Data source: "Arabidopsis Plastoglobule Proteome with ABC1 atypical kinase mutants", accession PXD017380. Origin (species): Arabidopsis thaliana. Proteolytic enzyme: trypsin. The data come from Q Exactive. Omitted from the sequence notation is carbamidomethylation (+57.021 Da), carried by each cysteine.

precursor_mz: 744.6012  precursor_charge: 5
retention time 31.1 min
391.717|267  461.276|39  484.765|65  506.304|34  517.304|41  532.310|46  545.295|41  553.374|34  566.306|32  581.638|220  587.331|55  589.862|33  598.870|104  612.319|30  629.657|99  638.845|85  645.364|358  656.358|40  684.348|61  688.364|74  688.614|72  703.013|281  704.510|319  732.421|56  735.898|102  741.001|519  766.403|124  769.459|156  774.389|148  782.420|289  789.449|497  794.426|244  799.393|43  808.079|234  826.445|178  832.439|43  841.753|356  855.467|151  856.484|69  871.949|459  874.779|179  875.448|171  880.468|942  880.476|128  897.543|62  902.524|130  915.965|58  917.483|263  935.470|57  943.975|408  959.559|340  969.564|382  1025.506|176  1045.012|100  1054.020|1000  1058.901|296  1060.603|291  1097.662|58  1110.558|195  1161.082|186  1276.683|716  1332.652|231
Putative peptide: TVTDKPTLIKVTTTIGYGSPNKANSYSVHGAALGEK [confident]
Mass error: +3.2 ppm
Matched intensity: 59%
Bond coverage: 19 of 35
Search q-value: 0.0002
Measured neutral mass: 3717.970 Da
Peaks accounted for: 517.304 = y(5), 645.364 = y(7) +GA, 782.420 = y(8) +H, 391.717 = y(8)++, 484.765 = y(10)++ +SV, 566.306 = y(11)++ +Y, 1332.652 = y(13) +NS, 766.403 = y(15)++ +KA, 871.949 = y(17)++ +PN, 581.638 = y(17)+++, 943.975 = y(19)++ +GS, 629.657 = y(19)+++, 1025.506 = y(20)++ +Y, 1054.020 = y(21)++ +G, 703.013 = y(21)+++, 1110.558 = y(22)++ +I, 1161.082 = y(23)++ +T, 774.389 = y(23)+++, 808.079 = y(24)+++ +T, 841.753 = y(25)+++ +T, 874.779 = y(26)+++ +V, 917.483 = y(27)+++ +K, 1058.901 = y(31)+++, 545.295 = b(5), 856.484 = b(8) +PTL, 969.564 = b(9) +I, 1097.662 = b(10) +K, 598.870 = b(11)++ +V, 935.470 = y(19)-NH3++, 1045.012 = y(21)-H2O++, 589.862 = b(11)-H2O++, 741.001 = prec-H2O^5, 553.374 = PTLIK internal